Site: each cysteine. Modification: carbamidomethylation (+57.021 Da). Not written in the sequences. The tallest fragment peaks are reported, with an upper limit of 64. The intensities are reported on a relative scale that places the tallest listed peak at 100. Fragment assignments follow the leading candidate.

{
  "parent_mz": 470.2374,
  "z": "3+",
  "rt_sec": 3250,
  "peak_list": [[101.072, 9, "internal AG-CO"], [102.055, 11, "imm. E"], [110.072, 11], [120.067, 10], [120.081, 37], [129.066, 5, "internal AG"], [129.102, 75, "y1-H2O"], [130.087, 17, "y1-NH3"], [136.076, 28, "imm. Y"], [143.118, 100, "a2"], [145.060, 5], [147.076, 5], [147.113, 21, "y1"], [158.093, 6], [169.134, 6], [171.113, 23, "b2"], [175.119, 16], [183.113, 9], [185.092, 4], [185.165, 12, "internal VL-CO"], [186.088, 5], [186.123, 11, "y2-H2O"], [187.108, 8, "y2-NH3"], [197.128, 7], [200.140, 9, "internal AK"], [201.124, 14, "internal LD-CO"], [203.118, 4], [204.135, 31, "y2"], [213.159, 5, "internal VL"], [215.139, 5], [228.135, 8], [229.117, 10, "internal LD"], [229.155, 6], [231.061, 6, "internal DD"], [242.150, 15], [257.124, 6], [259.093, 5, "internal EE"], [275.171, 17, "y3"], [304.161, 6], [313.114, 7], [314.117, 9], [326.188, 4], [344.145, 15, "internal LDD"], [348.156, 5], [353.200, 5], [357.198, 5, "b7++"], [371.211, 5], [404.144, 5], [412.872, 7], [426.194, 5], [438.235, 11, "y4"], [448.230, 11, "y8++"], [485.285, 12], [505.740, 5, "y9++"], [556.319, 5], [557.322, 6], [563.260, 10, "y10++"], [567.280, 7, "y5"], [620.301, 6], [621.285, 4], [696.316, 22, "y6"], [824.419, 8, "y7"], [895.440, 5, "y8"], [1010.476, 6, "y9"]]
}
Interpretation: AVLDDAKEEYAGK [0.99]
Modified residues: none | Share of listed intensity explained: 67% | Bonds covered: 11 of 12 | Residues the ladder does not order: A1-V2

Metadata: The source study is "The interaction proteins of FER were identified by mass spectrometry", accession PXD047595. The specimen is from Arabidopsis thaliana. Protease: trypsin. Spectra from Q Exactive Plus, fragmentation method HCD.